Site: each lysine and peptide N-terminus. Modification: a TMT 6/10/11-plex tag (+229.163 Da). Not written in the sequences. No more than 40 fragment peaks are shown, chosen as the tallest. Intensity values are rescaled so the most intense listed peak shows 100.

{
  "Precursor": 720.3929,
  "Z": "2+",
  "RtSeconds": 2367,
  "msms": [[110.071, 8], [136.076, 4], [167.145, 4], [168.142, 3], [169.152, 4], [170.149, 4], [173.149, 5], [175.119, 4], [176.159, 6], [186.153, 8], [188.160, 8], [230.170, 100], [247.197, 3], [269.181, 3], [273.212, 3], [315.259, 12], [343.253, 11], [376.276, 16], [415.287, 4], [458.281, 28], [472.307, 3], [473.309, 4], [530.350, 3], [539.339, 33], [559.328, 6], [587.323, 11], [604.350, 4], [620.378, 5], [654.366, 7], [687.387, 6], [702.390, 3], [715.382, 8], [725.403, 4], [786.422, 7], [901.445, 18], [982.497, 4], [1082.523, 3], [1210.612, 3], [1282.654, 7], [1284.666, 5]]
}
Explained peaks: 376.28 y1 | 539.34 y2 | 654.37 y3 | 725.40 y4 | 982.50 y6 | 343.25 b1 | 458.28 b2 | 587.32 b3 | 715.38 b4 | 786.42 b5 | 901.45 b6 | 315.26 a1 | 559.33 a3 | 687.39 a4 | 136.08 imm. Y | 230.17 whole tag
Candidate sequences:
#1 IDEQADYK (prob. 0.99)
Formula: C58[13C]8H104N12[15N]2O21
Explained intensity: 71%
Cleavages seen: 7 of 7
Measured neutral mass: 1438.771 Da
Stretches of unproven order: none

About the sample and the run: Organism of origin: Lathyrus oleraceus subsp. oleraceus. Sample details: material: seed protein isolate. The protein sample was treated with trypsin for digestion. MS instrument: Q Exactive | fragmentation: HCD.